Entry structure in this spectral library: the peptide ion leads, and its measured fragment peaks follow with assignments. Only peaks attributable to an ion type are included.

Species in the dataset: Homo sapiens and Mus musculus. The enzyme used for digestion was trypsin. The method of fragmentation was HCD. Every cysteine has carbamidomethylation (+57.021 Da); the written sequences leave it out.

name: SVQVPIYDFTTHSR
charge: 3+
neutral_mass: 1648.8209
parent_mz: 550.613
#ProductMz  Int.  Annotation
110.071  0.616  imm(H)
120.081  0.936  imm(F)
136.075  0.991  imm(Y)
159.113  1.000  a2
169.097  0.253  b2-18
175.119  0.224  y1
187.108  0.698  b2
315.166  0.892  b3
618.803  0.464  y10(2+)
729.356  0.274  b13-18(2+)
748.370  0.287  y6
863.398  0.371  y7
1026.462  0.970  y8
1139.543  0.215  y9
1236.599  0.455  y10
Posterior probability: 99%

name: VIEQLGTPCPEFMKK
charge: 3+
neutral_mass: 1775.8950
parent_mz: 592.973
#ProductMz  Int.  Annotation
120.081  0.525  imm(F)
129.102  0.785  y1-18
130.086  0.166  y1-17
131.082  0.078  int GT-28
143.118  0.068  int LG-28
147.113  0.319  y1
159.076  0.052  int GT
171.113  0.079  int LG
185.165  1.000  a2
213.159  0.383  b2
240.099  0.094  int EQ-18
258.110  0.104  int EQ
275.207  0.060  y2
342.199  0.064  b3
371.193  0.070  int IEQ
518.752  0.255  y8(2+)
553.312  0.055  y4
654.324  0.069  y11(2+)
709.852  0.052  y12-17(2+)
773.868  0.059  y13-18(2+)
774.378  0.067  y13-17(2+)
779.416  0.413  y6
782.879  0.057  y13(2+)
939.453  0.081  y7
1036.496  0.469  y8
1194.554  0.181  y10
1307.635  0.054  y11
Posterior probability: 99%